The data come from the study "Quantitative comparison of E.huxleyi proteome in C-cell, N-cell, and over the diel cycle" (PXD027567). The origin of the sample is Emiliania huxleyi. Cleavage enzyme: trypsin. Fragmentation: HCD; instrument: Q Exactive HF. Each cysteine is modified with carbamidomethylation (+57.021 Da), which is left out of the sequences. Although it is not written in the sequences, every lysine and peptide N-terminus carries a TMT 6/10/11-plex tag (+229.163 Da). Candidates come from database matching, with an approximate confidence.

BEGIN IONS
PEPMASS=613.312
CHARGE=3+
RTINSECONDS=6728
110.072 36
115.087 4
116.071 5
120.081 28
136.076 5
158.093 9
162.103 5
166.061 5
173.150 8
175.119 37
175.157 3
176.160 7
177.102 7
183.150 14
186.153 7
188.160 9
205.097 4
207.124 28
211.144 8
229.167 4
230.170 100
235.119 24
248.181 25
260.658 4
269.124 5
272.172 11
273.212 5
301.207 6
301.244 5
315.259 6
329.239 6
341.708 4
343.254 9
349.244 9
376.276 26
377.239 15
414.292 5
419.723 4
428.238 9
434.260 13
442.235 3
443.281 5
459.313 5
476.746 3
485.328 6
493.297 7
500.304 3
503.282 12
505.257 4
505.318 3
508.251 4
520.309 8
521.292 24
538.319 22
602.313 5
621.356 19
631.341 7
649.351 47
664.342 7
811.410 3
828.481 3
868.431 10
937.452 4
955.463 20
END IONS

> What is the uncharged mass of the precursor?
1836.914 Da, obtained as 3 × (m/z − 1.00728).

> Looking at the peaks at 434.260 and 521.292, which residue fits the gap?
A difference of 87.032 is observed; it matches serine (S), residue mass 87.032.

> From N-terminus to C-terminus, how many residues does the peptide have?
15 residues.

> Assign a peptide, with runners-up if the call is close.
FGSQPHSGFGVGFER
Probability correct: 0.99
Could also be: none close

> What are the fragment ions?
230.17 (cleaved tag), 649.35 (b4), 175.12 (y1), 110.07 (imm H), 120.08 (imm F), 521.29 (b3), 955.46 (y9), 621.36 (a4), 377.24 (b1), 434.26 (b2), 503.28 (b3-H2O), 868.43 (y8), 158.09 (y1-NH3), 349.24 (a1), 493.30 (a3), 631.34 (b4-H2O), 664.34 (y6), 508.25 (y4), 505.26 (b8-H2O²⁺), 937.45 (y9-H2O), 476.75 (b7-H2O²⁺), 442.24 (b6²⁺), 811.41 (y7)